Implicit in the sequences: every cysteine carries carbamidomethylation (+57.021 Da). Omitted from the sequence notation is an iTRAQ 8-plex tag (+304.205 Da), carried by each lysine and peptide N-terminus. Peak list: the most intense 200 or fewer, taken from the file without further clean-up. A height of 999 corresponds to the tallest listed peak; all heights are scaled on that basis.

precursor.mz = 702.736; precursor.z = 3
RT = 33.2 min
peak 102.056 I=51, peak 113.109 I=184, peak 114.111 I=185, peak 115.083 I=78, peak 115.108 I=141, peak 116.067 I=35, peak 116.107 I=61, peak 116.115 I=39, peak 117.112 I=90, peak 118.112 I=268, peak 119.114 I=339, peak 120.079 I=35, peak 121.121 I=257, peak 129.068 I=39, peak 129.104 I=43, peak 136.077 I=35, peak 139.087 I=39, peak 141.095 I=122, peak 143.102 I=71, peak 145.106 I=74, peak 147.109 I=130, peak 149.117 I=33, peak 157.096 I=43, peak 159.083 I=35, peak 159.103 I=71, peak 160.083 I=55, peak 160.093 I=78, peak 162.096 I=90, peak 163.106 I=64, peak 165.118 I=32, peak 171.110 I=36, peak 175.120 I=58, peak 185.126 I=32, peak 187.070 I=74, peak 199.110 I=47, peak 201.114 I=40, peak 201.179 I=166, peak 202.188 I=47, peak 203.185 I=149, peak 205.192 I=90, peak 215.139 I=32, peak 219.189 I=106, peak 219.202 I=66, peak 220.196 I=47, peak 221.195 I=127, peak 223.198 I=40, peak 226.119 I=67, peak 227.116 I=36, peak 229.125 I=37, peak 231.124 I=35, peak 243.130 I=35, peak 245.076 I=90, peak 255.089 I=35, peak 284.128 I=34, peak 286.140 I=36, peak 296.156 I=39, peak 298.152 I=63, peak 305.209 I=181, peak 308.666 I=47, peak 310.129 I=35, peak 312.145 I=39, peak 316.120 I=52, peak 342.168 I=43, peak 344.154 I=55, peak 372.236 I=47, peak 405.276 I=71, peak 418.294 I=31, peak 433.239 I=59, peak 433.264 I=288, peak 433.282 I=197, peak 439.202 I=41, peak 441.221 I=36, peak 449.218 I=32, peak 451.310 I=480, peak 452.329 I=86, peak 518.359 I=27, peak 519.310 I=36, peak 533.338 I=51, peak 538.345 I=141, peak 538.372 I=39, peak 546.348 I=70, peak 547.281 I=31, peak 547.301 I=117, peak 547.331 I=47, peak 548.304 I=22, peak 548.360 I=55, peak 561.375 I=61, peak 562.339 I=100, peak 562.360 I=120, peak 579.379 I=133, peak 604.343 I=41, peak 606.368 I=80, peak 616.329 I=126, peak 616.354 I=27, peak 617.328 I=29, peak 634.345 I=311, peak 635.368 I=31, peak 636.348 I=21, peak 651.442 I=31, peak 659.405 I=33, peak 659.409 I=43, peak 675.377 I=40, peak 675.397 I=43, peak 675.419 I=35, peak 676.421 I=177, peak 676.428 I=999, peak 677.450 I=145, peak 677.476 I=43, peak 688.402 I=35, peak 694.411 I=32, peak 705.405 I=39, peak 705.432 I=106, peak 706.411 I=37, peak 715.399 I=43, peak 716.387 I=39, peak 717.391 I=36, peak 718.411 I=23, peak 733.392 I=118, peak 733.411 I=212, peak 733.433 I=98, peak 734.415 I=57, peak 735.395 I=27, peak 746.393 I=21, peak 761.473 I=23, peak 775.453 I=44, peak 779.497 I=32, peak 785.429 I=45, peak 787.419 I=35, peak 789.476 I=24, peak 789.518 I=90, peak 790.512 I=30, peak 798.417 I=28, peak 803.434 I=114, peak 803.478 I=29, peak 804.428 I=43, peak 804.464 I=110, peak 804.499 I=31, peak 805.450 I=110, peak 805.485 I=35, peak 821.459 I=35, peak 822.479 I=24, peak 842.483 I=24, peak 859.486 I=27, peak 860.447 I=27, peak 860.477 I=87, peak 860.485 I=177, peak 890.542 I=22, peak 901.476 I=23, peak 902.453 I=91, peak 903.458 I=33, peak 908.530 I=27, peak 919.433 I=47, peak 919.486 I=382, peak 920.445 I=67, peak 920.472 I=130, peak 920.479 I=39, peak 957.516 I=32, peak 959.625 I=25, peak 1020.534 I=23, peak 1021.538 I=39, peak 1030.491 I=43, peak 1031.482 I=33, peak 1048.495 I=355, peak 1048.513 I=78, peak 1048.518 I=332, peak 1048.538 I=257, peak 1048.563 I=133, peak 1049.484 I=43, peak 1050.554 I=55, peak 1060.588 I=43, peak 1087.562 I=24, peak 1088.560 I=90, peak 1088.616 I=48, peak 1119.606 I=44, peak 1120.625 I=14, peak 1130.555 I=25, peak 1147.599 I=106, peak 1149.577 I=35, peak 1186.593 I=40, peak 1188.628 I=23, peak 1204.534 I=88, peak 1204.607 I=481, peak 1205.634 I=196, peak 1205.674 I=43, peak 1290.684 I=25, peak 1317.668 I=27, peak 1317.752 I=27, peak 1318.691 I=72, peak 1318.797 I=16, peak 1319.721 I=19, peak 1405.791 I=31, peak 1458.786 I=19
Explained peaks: y1 at 451.310, y2 at 579.379, y3 at 676.428, y4 at 789.518, y6 at 959.625, b1 at 433.264, b3 at 634.345, b4 at 733.411, b5 at 804.464, b6 at 919.486, b7 at 1048.518, b8 at 1147.599, b9 at 1204.607, b10 at 1317.668, y2-NH3 at 562.360, y3-NH3 at 659.409, b3-H2O at 616.329, b4-H2O at 715.399, b4-NH3 at 716.387, b5-NH3 at 787.419, b6-H2O at 901.476, b6-NH3 at 902.453, b7-H2O at 1030.491, b8-NH3 at 1130.555, b9-H2O at 1186.593, a1 at 405.276, a2 at 519.310, int. VAD at 286.140, imm E at 102.056, whole tag at 305.209, reporter ion at 113.109, reporter ion at 114.111, reporter ion at 115.108, reporter ion at 116.107, reporter ion at 116.115, reporter ion at 117.112, reporter ion at 118.112, reporter ion at 119.114, reporter ion at 121.121, b3-H2O isotope at 617.328, b4-NH3 isotope at 717.391, b4 isotope at 734.415, b6-NH3 isotope at 903.458
Candidate: QNSVADEVGLLPQK
How sure: 99%
Mods: only the fixed ones
Calculated monoisotopic mass: 2105.1942 Da
From protein: SUN domain-containing protein 2 (Sun2, Q8BJS4)
Organism: Mus musculus

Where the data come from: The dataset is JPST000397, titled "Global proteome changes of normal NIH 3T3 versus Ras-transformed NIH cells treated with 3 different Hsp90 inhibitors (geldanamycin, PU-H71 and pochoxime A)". Taxonomy: Mus musculus. Conditions of this sample: material: cultured fibroblast cells; time: 24 h treatment; medium: DMEM with 10% fetal bovine serum; mixed in run: normal NIH-3T3 and Ras-transformed NIH-3T3 cells treated with vehicle (DMSO), geldanamycin, PU-H71 or pochoxime A. The protease here was trypsin. These spectra were measured on TripleTOF 5600.